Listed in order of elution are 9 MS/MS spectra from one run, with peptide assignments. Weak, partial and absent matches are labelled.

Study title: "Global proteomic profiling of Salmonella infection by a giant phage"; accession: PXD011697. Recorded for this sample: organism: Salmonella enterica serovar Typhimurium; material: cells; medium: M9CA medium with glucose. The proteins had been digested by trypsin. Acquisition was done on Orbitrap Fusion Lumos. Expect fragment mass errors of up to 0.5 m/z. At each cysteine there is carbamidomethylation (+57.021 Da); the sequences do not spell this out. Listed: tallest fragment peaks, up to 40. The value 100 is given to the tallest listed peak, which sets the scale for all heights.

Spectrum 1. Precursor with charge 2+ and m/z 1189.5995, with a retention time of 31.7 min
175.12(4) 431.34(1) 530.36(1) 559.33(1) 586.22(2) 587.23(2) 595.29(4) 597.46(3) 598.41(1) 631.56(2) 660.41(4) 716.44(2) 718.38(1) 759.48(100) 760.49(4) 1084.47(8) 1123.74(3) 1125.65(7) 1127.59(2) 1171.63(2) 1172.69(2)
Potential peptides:
* RPYLWREM[Oxidation]MDAVQRQQVR	0.35
Labelled peaks: {"175.12": "y1", "716.44": "b5"}

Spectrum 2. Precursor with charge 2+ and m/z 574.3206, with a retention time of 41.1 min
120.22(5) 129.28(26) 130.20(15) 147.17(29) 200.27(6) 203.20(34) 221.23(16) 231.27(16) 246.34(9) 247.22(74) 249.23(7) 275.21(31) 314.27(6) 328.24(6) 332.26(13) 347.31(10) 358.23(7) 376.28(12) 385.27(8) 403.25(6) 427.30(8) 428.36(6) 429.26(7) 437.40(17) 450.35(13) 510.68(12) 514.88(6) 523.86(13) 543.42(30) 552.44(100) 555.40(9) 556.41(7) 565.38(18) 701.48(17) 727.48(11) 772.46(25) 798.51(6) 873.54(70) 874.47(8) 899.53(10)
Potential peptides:
* [Delta:H(2)C(2)]-TFTAKPETVK	0.80
Labelled peaks: {"120.22": "immonium F", "147.17": "y1", "246.34": "y2", "247.22": "a2", "275.21": "b2", "347.31": "y3", "358.23": "b3-H2O", "376.28": "b3", "429.26": "b4-H2O", "437.40": "y8++", "555.40": "y5-H2O", "565.38": "precursor-H2O++", "701.48": "y6", "772.46": "y7", "873.54": "y8", "874.47": "y8 iso1"}

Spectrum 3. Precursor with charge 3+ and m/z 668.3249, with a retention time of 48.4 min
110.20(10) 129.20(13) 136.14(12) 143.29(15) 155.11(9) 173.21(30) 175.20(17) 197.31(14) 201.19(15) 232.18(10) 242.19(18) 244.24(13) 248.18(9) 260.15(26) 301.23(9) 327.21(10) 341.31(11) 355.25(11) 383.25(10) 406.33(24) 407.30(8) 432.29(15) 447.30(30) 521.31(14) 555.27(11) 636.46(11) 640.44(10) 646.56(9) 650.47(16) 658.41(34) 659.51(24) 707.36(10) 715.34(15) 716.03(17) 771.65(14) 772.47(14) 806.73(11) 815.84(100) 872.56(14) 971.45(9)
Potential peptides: no reliable match

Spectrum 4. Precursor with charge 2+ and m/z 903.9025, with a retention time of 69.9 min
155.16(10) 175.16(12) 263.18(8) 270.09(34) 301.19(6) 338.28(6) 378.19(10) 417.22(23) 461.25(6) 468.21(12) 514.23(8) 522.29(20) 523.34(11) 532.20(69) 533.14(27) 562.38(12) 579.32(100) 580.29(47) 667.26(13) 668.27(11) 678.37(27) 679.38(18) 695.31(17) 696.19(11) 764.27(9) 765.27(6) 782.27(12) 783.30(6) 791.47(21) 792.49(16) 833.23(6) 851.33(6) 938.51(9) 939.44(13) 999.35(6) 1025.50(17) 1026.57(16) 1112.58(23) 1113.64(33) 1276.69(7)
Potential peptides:
* [Delta:H(2)C(2)]-AGDM[Oxidation]DYSSFLVGPSYR	0.90
Labelled peaks: {"155.16": "b2", "175.16": "y1", "270.09": "b3", "338.28": "y2", "417.22": "b4", "514.23": "b5-H2O", "522.29": "y4", "532.20": "b5", "533.14": "b5 iso1", "562.38": "y5-NH3", "579.32": "y5", "580.29": "y5 iso1", "667.26": "a6", "678.37": "y6", "695.31": "b6", "764.27": "b7-H2O", "782.27": "b7", "783.30": "b7 iso1", "791.47": "y7", "851.33": "b8-H2O", "938.51": "y8", "999.35": "b9-NH3", "1025.50": "y9", "1112.58": "y10"}

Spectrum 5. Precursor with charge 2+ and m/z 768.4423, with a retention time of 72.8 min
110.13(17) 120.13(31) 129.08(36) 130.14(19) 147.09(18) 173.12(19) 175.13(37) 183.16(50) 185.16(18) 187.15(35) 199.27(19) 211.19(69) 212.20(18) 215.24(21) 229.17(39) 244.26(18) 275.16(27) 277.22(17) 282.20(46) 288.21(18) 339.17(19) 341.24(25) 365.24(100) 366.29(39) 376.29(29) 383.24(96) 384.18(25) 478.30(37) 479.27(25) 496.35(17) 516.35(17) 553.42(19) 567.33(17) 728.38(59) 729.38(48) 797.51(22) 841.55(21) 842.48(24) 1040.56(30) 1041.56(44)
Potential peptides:
* [Delta:H(2)C(2)]-LAATIAQLPDQIGAK	0.90
Labelled peaks: {"129.08": "y1-H2O", "147.09": "y1", "183.16": "a2", "211.19": "b2", "275.16": "y3", "282.20": "b3", "383.24": "b4", "384.18": "b4 iso1", "478.30": "b5-H2O", "496.35": "b5", "516.35": "y5", "567.33": "b6", "728.38": "y7", "841.55": "y8", "1040.56": "y10"}

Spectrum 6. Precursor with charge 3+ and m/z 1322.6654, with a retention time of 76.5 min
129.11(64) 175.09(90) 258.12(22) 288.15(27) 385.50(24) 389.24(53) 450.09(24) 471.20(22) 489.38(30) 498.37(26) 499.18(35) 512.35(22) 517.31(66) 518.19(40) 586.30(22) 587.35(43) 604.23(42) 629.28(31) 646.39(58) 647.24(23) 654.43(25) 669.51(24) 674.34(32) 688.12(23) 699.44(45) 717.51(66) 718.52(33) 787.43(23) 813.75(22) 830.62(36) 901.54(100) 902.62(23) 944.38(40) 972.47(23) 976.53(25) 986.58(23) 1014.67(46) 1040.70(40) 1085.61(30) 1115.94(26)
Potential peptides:
* KTSSLSILAIAGVEPYQEKPGEEYMN[Deamidated]EAQLAHFRR via the M+2 peak	0.55
* KTSSLSILAIAGVEPYQEKPGEEYMNEAQ[Deamidated]LAHFRR via the M+2 peak	0.15
* KTSSLSILAIAGVEPYQ[Deamidated]EKPGEEYMNEAQLAHFRR via the M+2 peak	0.10
* KTSSLSILAIAGVEPYQEKPGEEYMNEAQLAHFRR via the M+3 peak	0.05
Either deamidation, or the instrument picked a heavier isotope.
Labelled peaks, assuming the first: {"175.09": "y1", "517.31": "b5", "586.30": "b6-H2O", "587.35": "b6-NH3", "604.23": "b6", "699.44": "b7-H2O", "717.51": "b7", "718.52": "b7 iso1", "830.62": "b8", "901.54": "b9", "902.62": "b9 iso1", "944.38": "b18++", "986.58": "a10", "1014.67": "b10", "1085.61": "b21++ or b11"}

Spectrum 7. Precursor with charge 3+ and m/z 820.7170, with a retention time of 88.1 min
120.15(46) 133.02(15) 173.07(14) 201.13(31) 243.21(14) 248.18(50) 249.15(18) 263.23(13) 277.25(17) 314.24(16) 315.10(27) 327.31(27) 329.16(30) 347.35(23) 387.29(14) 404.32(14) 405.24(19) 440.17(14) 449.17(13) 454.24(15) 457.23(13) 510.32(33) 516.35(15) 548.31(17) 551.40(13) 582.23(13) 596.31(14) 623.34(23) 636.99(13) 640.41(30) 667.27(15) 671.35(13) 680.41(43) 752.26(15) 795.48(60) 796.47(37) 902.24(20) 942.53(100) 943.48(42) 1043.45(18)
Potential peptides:
* AENPDIQQFECSVFN[Deamidated]GIYVTK	0.99
Labelled peaks: {"120.15": "immonium F", "173.07": "a2", "201.13": "b2", "248.18": "y2", "315.10": "b3", "329.16": "y3-H2O", "347.35": "y3", "510.32": "y4", "623.34": "y5 or b6-NH3", "640.41": "b6", "667.27": "b11++", "680.41": "y6", "795.48": "y7", "796.47": "y7 iso1", "942.53": "y8", "943.48": "y8 iso1", "1043.45": "b9"}

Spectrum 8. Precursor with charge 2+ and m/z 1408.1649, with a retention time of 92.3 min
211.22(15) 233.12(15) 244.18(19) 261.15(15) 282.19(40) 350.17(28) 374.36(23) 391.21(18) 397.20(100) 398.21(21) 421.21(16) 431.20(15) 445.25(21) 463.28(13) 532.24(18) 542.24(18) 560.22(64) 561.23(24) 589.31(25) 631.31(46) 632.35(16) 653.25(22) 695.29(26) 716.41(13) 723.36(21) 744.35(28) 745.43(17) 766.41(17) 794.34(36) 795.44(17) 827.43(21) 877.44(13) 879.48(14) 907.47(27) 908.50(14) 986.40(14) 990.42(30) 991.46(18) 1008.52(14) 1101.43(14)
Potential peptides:
* YPLADYALTPDM[Oxidation]AIVDANLVM[Dioxidation]DMPK	0.15
* YPLADYALTPDM[Oxidation]AIVDANLVMDM[Dioxidation]PK	0.10
* YPLADYALTPDMAIVDANLVM[Dioxidation]DM[Oxidation]PK	0.10
The site of the modification is ambiguous.
Labelled peaks, assuming the first: {"233.12": "a2", "244.18": "y2", "261.15": "b2", "374.36": "b3", "445.25": "b4", "532.24": "a5", "542.24": "b5-H2O", "560.22": "b5", "561.23": "b5 iso1", "653.25": "y5", "695.29": "a6", "723.36": "b6", "766.41": "a7", "794.34": "b7", "795.44": "b7 iso1", "879.48": "a8", "907.47": "b8", "908.50": "b8 iso1", "990.42": "b9-H2O", "991.46": "b9-H2O iso1", "1008.52": "b9"}

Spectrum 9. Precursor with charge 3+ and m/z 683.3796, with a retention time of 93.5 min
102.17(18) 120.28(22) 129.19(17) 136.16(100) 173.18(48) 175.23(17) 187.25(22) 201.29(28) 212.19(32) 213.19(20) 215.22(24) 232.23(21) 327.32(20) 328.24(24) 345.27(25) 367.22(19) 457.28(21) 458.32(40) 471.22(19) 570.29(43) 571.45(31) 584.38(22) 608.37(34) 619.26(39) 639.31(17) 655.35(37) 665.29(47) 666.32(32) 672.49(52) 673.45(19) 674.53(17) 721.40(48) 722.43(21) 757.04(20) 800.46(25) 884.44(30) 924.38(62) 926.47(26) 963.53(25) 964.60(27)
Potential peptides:
* TVPPGDLQLYYQTLLIGR via the M+1 peak	0.99
Labelled peaks: {"136.16": "immonium Y", "173.18": "a2", "175.23": "y1", "201.29": "b2", "215.22": "y2-NH3", "232.23": "y2", "327.32": "y3-H2O", "328.24": "y3-NH3", "345.27": "y3", "458.32": "y4", "571.45": "y5", "672.49": "y6", "673.45": "y6 iso1", "800.46": "y7", "924.38": "y16++", "963.53": "y8", "964.60": "y17-H2O++"}